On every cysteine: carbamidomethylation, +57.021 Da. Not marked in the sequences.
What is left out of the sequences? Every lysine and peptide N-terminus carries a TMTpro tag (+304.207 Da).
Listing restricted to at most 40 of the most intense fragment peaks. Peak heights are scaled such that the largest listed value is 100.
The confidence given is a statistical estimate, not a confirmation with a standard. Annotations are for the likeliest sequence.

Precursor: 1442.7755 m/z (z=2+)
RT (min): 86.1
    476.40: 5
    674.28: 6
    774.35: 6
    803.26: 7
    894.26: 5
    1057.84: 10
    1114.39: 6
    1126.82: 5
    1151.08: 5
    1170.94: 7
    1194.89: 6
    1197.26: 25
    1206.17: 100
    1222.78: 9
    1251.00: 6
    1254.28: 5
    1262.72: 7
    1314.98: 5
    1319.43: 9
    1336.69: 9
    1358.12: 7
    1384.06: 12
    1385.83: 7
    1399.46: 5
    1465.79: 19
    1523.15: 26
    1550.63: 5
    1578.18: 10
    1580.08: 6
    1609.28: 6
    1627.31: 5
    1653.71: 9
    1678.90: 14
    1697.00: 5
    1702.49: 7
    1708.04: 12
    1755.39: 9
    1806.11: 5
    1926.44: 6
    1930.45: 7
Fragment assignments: 674.28 y6, 803.26 y7, 1336.69 y11, 1806.11 b13
Likeliest peptide: GLPPWPQLNQLEQYLEIGLESR
Chance of being right: 0.60
Could also be: other (0.40)
Observed mass: 2883.536 Da

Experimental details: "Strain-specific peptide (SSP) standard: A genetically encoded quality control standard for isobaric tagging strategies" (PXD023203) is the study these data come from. Organism: Mus musculus. Recorded for this sample: material: liver; mixed channels: liver from 8 mouse strains (129S1/SvImJ, A/J, C57BL/6J, CAST/EiJ, NOD/ShiLtJ, NZO/HlLtJ, PWK/PhJ, WSB/EiJ). The protein sample was treated with trypsin for digestion. Precursors were fragmented using CID; instrument: Orbitrap Eclipse. Fragment tolerance: 0.5 m/z.